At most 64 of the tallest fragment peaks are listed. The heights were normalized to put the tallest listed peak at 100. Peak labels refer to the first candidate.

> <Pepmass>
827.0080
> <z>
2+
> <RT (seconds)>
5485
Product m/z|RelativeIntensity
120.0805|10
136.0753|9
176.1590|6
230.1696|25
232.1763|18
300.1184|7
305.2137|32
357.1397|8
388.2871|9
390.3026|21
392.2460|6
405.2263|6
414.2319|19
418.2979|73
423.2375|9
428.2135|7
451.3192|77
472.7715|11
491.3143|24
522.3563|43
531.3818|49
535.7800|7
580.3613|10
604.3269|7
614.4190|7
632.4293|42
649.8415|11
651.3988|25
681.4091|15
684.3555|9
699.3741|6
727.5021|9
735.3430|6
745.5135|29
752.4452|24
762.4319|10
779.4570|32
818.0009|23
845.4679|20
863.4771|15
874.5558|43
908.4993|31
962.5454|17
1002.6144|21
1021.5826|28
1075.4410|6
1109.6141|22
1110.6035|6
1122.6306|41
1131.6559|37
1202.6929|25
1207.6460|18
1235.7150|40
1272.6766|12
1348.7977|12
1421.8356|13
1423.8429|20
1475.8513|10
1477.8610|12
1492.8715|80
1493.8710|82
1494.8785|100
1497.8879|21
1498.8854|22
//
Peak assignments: 451.3192 y1 +K[TMTpro] | 522.3563 y2 +A | 651.3988 y3 +E | 779.4570 y4 +Q | 908.4993 y5 +E | 1021.5826 y6 +L | 1122.6306 y7 +T | 1235.7150 y8 +L | 418.2979 b1 +[TMTpro]-L | 531.3818 b2 +L | 632.4293 b3 +T | 745.5135 b4 +L | 874.5558 b5 +E | 1002.6144 b6 +Q | 1131.6559 b7 +E | 1202.6929 b8 +A | 762.4319 y4-NH3 | 614.4190 b3-H2O | 727.5021 b4-H2O | 390.3026 a1 | 818.0009 precursor-H2O²⁺ | 305.2137 whole tag
First choice: [TMTpro]-LLTLEQEAK[TMTpro] 99%
PTMs: a TMTpro tag on the N-terminus and a TMTpro tag on K9 | Theoretical neutral mass: 1652.0006 Da | Mass error: +0.5 ppm | Bond coverage: 8 of 8 | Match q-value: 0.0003 | Species: Homo sapiens | Neutral mass: 1652.001 Da | Order not shown by the fragments: none

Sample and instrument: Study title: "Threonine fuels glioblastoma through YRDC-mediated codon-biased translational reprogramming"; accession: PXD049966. The sample was sourced from Homo sapiens. Experimental condition: strain: GSC456; material: glioblastoma stem cells; health: glioblastoma; fraction: 04. Proteolysis was carried out with trypsin. MS2 spectra: HCD, acquired on Orbitrap Fusion Lumos.